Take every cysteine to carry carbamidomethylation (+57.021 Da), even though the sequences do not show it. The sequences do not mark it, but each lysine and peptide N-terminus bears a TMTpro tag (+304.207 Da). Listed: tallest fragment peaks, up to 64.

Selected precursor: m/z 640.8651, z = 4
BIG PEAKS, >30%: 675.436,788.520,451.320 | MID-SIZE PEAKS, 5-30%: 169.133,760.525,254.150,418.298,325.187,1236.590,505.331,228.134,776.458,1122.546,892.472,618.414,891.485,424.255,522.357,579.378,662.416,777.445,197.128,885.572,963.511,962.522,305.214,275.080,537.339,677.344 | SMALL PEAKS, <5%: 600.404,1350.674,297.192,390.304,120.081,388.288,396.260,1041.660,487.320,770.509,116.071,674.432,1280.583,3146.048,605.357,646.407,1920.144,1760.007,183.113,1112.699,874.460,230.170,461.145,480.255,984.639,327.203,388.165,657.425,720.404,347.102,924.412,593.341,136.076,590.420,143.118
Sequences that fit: {"ISLGLPVGAVINCADNT[Dehydrated]GAK": 0.90}
Molecular formula: C100[13C]14H192N26[15N]4O33S; Monoisotopic mass: 2559.4340 Da; Explained intensity: 85%; Backbone bonds with an ion: 18 of 19; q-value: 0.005; Observed mass: 2559.431 Da; Stretches of unproven order: V10-I11
Ions assigned: internal PV-CO at 169.133, internal PV at 197.128, internal IN at 228.134, internal PVG at 254.150, internal NC at 275.080, whole tag at 305.214, internal PVGA at 325.187, internal VIN at 327.203, internal CAD at 347.102, internal INC at 388.165, a1 at 390.304, b1 at 418.298, internal PVGAV at 424.255, y1 at 451.320, internal NCAD at 461.145, b2-H2O at 487.320, b2 at 505.331, y2 at 522.357, internal PVGAVI at 537.339, y3 at 579.378, a3 at 590.420, b3-H2O at 600.404, b3 at 618.414, b4-H2O at 657.425, y4 at 662.416, b4 at 675.436, a5 at 760.525, b5-H2O at 770.509, y5 at 776.458, b5 at 788.520, y6-NH3 at 874.460, b6 at 885.572, y6 at 891.485, y7 at 962.522, y17-NH3++ at 963.511, b7 at 984.639, b8 at 1041.660, b9 at 1112.699, y8 at 1122.546, y9 at 1236.590

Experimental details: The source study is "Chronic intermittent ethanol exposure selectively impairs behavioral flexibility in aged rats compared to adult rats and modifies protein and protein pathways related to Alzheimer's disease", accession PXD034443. The biological material was derived from Rattus norvegicus. Sample details: material: hippocampus; time: young adult (8 weeks old at start); tmt mix: ethanol gavage and water gavage rats; fraction: 17. Proteins were proteolysed with trypsin. Acquisition instrument: Q Exactive HF.